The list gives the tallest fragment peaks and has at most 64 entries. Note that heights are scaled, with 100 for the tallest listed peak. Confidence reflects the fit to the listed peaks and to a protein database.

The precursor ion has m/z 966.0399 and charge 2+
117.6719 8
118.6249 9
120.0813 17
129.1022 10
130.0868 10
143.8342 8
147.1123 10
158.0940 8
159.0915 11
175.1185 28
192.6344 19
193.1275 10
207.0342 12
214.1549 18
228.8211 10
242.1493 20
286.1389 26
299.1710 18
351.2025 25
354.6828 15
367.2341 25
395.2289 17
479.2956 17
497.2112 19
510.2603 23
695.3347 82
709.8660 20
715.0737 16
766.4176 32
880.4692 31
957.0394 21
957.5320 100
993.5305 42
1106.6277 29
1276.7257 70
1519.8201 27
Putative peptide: QLGLDQGILLNWTKGFK (firm, 99%)
Molecular formula: C90H143N23O24; Error: -1.2 ppm; Share of listed intensity explained: 71%; Bonds covered: 10 of 16; Protein match: Hexokinase-3 (HK3, P52790); Protein's organism: Homo sapiens; Order not fixed by the main ion series: Q1-L2, D5-Q6, G7-I8, W12-T13, G15-F16
Assigned peaks:
ion	m/z
immonium F	120.0813
y(1)-H2O	129.1022
y(1)-NH3	130.0868
y(1)	147.1123
immonium W	159.0915
a(2)	214.1549
b(2)	242.1493
int GLD	286.1389
b(3)	299.1710
y(3)	351.2025
b(4)-NH3	395.2289
y(4)	479.2956
b(5)-NH3	510.2603
b(7)-NH3	695.3347
y(6)	766.4176
y(7)	880.4692
prec-H2O²⁺	957.0394
prec-NH3²⁺	957.5320
y(9)	1106.6277
y(11)	1276.7257
y(13)	1519.8201

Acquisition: Sample organism: Homo sapiens. Peptides were produced with trypsin as the protease. Spectra were acquired by HCD fragmentation.